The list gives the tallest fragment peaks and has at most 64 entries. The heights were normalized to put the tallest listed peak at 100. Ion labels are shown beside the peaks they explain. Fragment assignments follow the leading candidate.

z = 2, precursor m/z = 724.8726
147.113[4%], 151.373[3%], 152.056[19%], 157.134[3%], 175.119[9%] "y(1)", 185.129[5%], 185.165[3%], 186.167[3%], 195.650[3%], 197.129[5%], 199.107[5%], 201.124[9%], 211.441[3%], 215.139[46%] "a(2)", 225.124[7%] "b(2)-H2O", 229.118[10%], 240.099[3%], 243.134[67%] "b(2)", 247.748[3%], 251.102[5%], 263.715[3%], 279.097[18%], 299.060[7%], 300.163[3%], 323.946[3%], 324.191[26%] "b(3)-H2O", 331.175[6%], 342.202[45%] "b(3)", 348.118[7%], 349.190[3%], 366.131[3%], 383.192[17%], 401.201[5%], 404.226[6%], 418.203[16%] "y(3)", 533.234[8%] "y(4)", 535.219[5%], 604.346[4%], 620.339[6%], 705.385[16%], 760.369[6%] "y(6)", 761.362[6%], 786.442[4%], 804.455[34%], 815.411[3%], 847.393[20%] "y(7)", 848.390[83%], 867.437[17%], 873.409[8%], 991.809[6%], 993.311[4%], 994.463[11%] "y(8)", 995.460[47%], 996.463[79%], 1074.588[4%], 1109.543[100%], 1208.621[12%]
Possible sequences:
1) ELVLFSNLDNER | near certain, 99%
Chemical formula: C63H101N17O22; Monoisotopic mass: 1447.7307 Da; Bond coverage: 8 of 11; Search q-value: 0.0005; Organism: Caenorhabditis elegans; Residues the ladder does not order: E1-L2, N7-L8, N10-E11

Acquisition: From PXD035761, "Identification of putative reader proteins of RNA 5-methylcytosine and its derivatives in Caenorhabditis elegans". Sampled organism(s): Caenorhabditis elegans. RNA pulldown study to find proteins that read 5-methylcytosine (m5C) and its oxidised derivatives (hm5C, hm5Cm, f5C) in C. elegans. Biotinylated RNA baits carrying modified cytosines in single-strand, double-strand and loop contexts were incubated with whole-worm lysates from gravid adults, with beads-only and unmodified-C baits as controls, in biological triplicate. Recorded for this sample: material: whole worm lysate, RNA bait pulldown; time: gravid adult; medium: NGM plates with E. coli HB101. Digested with trypsin. Spectra from Q Exactive. Multiply charged fragments may be listed at their singly charged m/z, since the data were charge-deconvoluted.